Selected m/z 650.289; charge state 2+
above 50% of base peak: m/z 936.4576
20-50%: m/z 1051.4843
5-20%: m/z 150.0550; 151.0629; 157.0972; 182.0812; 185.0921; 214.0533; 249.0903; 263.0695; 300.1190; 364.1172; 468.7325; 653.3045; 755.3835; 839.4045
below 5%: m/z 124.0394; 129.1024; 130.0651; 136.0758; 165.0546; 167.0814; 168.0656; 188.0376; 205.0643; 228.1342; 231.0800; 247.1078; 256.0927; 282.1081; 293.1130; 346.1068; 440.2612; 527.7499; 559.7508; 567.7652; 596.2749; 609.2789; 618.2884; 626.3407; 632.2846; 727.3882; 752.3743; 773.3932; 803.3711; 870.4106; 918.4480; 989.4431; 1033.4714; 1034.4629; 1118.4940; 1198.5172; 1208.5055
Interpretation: TM[Oxidation]DPSVRWEY (high, 99%)
Molecular formula: C57H82N14O19S
Matched intensity: 78%
Backbone bonds with an ion: 9 of 9
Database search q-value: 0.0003
From protein: Apolipoprotein(a) (LPA, P08519)
Organism: Homo sapiens
Order taken from the database: none
Assigned peaks:
mz,ion
182.0812,y_1 +Y
653.3045,y_4 +RWE
752.3743,y_5 +V
839.4045,y_6 +S
936.4576,y_7 +P
468.7325,y_7++
1051.4843,y_8 +D
1198.5172,y_9 +M[Oxidation]
249.0903,b_2 +TM[Oxidation]
364.1172,b_3 +D
803.3711,b_7
989.4431,b_8 +W
1118.4940,b_9 +E
559.7508,b_9++
293.1130,y_2-H2O
918.4480,y_7-H2O
1033.4714,y_8-H2O
1034.4629,y_8-NH3
185.0921,b_2-CH4SO
231.0800,b_2-H2O
300.1190,b_3-CH4SO
346.1068,b_3-H2O
618.2884,precursor-CH4SO++
263.0695,int M[Oxidation]D
440.2612,int PSVR
626.3407,int PSVRW
755.3835,int PSVRWE
136.0758,imm. Y

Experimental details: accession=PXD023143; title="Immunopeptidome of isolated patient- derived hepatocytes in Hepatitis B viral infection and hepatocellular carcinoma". The sample comes from Homo sapiens. No digest: the peptides were measured without adding a protease. Precursors were fragmented using HCD; instrument: Orbitrap Fusion Lumos.